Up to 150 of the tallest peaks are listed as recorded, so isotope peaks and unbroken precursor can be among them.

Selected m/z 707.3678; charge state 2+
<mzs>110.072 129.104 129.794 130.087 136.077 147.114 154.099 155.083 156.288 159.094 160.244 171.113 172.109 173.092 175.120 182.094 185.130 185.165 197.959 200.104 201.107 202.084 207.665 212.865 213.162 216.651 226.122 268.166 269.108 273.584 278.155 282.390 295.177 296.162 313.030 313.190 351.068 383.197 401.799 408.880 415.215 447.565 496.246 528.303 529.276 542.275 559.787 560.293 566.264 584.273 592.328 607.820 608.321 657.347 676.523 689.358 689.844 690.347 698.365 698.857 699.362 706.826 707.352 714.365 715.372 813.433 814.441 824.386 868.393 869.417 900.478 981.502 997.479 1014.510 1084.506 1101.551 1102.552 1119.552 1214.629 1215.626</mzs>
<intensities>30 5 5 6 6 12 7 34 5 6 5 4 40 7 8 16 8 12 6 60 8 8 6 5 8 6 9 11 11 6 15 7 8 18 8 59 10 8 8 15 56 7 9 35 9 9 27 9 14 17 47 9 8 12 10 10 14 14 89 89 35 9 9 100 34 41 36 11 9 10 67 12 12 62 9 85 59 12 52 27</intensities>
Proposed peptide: QALSNSVGEIHMK
Conf.: 99%
Elemental formula: C59H100N18O20S
Calculated monoisotopic mass: 1412.7082 Da
Precursor mass error: +9.1 ppm
Backbone bonds with an ion: 11 of 12
Taxon: Homo sapiens
Neutral mass: 1412.721 Da
Residues whose order the peaks leave open: Q1-A2
Peak annotations:
y_6	714.365
precursor-17^2	698.857
precursor-18^2	698.365
y_10	1101.551
y_8	900.478
y_9	1014.510
b_2	200.104
b_3	313.190
y_10 isotope	1102.552
y_3	415.215
y_11	1214.629
y_7	813.433
a_2	172.109
y_7 isotope	814.441
precursor-17^2 isotope	699.362
y_4	528.303
y_6 isotope	715.372
immonium H	110.072
b_11-18^2	559.787
y_11 isotope	1215.626
b_3-17	296.162
b_6-17	584.273
b_2-18	182.094
y_2	278.155
b_11-17	1119.552
y_5	657.347
y_9-17	997.479
y_1	147.114
b_10-18	981.502
internal HM	269.108
b_9-17	869.417
y_10-17	1084.506
y_10-18^2	542.275
b_11-18^2 isotope	560.293
y_11^2	607.820
b_3-18	295.177
y_11^2 isotope	608.321
b_2 isotope	201.107
internal SN	202.084
b_4-17	383.197
internal AL	185.130
y_1-17	130.087
y_1-18	129.104

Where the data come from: This one is from Homo sapiens. Fragment ions were generated by HCD.